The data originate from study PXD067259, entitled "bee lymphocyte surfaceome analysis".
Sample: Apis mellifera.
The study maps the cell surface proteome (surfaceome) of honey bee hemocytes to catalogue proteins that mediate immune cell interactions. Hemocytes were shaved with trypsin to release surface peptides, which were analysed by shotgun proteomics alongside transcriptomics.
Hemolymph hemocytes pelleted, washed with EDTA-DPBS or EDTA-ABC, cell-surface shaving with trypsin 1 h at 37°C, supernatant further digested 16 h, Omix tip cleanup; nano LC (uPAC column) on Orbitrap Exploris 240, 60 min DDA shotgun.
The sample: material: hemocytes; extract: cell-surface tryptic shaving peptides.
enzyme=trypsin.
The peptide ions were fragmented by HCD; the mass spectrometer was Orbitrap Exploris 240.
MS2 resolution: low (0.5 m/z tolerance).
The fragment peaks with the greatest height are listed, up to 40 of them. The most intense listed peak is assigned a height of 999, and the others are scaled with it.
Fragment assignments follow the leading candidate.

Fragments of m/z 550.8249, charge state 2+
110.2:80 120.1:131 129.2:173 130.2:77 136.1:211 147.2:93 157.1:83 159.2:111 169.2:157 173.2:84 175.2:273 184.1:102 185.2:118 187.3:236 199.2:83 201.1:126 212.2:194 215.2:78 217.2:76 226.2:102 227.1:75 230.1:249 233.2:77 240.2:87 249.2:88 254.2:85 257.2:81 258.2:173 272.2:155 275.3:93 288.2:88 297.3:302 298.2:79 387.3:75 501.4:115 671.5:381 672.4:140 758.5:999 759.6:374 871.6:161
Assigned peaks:
175.2: y1 +R
288.2: y2 +L
387.3: y3 +V
501.4: y4 +N
671.5: y6 +GL
758.5: y7 +S
871.6: y8 +I
129.2: b2 +AG
230.1: b3 +T
157.1: y1-H2O
212.2: b3-H2O
672.4: y6 M+1
759.6: y7 M+1
Leading candidate: AGTISGLNVLR, confident, 99%
Theoretical neutral mass: 1099.6350 Da
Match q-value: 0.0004
From protein: Heat shock 70 kDa protein cognate 4 (Hsc70-4, A0A7M6UCT9)
Protein positions: 161-171
Organism: Apis mellifera
Measured neutral mass: 1099.635 Da
Order taken from the database: A1-G2, G6-L7